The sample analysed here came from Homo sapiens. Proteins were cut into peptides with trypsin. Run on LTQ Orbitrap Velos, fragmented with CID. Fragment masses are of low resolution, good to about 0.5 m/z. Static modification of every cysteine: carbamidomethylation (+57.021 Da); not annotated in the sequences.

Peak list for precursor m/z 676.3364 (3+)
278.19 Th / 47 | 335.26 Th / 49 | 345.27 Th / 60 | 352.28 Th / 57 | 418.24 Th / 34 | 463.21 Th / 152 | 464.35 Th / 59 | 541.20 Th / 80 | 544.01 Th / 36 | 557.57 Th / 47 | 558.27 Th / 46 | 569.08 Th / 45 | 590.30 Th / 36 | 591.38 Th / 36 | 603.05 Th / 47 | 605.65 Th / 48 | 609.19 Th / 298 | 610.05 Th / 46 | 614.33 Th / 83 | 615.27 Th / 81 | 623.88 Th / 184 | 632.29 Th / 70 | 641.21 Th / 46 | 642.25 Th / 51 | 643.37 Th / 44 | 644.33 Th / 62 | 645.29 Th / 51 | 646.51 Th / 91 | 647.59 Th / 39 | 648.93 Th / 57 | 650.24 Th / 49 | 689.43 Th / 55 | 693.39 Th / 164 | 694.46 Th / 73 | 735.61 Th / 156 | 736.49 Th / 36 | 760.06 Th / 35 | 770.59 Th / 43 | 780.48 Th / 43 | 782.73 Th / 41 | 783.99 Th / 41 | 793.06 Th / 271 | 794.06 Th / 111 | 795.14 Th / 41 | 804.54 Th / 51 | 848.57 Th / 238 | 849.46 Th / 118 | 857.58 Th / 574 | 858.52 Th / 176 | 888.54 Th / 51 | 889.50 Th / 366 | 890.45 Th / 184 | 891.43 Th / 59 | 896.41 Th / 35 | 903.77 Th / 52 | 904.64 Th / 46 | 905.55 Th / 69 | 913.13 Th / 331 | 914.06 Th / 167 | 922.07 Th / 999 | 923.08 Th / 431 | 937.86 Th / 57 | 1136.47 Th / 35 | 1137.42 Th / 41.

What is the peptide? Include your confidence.
ALEEDIENHATDVHQAVK[+8.0142] 99%

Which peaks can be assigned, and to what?
558.27  b5
590.30  y5
614.33  y11++
689.43  y6
735.61  y13++
793.06  y14++
804.54  y7
848.57  y15-H2O++
857.58  y15++
896.41  b8-H2O
905.55  y8
913.13  y16-H2O++
922.07  y16++

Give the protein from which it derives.
Isoform 2 of Microtubule-actin cross-linking factor 1, isoforms 1/2/3/4/5 (MACF1, Q9UPN3-2), residues 3431 to 3448 (not unique: other genes encoding it, 1).

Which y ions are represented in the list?
y5, y6, y7, y8, y11, y13, y14, y15 and y16.

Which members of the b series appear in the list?
b5.

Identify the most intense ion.
m/z 922.07 is y16++: the last 16 residues (EEDIENHATDVHQAVK), charge 2+.